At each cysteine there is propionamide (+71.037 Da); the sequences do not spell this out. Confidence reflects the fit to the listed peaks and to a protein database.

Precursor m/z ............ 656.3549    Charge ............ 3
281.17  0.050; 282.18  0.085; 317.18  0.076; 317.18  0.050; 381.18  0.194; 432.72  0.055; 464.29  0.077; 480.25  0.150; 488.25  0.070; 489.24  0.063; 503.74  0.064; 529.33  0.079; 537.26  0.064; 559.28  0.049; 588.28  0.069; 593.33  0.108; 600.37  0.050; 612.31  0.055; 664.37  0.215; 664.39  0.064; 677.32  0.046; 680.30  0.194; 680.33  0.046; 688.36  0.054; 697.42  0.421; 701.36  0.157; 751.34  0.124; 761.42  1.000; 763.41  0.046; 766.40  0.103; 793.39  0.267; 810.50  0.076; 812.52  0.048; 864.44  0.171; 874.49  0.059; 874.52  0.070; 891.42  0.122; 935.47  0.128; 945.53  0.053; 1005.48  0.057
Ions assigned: 282.18: int(ALP) | 317.18: y3-CH4SO | 381.18: y3 | 480.25: y4 | 593.33: y5 | 600.37: y6-CH4SO | 664.37: y6 | 680.30: b6 | 697.42: y7-CH4SO | 761.42: y7 | 793.39: b7 | 810.50: y8-CH4SO | 864.44: b8 | 874.52: y8 | 935.47: b9 | 945.53: y9
Top candidate: YAICSALAASALPALVM(+15.99)SK
Estimated confidence: very high
Also possible: n/a
Modified residues: oxidation on M17
Chemical formula: C87H147N21O26S2
Calculated mass: 1966.0268 Da
Error: +8.2 ppm
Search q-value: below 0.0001
Source protein: Large ribosomal subunit protein uL4 (RPL4, P36578)
Protein's organism: Homo sapiens
Neutral mass: 1966.043 Da
Residues whose order the peaks leave open: Y1-A6, M17-K19

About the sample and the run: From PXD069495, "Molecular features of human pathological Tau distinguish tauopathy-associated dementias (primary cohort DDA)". The biological material was derived from Homo sapiens. Experimental condition: material: cerebral cortex; clinical group: chronic traumatic encephalopathy; extract: sarkosyl-insoluble fraction. The proteins had been digested by trypsin. The spectra were recorded on timsTOF Pro.